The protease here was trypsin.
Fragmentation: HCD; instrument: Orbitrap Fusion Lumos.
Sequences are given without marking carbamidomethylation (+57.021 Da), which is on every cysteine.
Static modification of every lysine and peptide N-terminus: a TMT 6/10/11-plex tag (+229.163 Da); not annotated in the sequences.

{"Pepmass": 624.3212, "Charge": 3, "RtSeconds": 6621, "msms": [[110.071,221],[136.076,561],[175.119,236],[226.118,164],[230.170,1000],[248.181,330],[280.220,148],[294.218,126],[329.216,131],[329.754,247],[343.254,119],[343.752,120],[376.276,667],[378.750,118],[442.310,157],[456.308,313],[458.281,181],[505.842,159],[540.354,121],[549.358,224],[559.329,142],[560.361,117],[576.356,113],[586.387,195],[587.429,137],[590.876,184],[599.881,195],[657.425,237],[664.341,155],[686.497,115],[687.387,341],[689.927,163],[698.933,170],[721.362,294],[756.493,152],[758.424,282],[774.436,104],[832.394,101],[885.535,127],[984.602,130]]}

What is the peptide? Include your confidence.
- IDTQAYTQGPTFSGR 99%

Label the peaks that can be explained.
{"230.170": "whole tag", "136.076": "immonium Y", "687.387": "b4", "721.362": "y7", "758.424": "b5", "175.119": "y1", "458.281": "b2", "664.341": "y6", "559.329": "b3", "343.254": "b1", "832.394": "y8-17"}

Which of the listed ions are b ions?
b1, b2, b3, b4 and b5.

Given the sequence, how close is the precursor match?
Taking 624.3214 as the calculated m/z, the error equals -0.3 ppm.

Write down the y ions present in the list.
y1, y6 and y7.

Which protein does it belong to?
Ig-like domain-containing protein (CEACAM1, A0A8D0QQD0), residues 84 to 98; number of other genes with the same peptide: 20.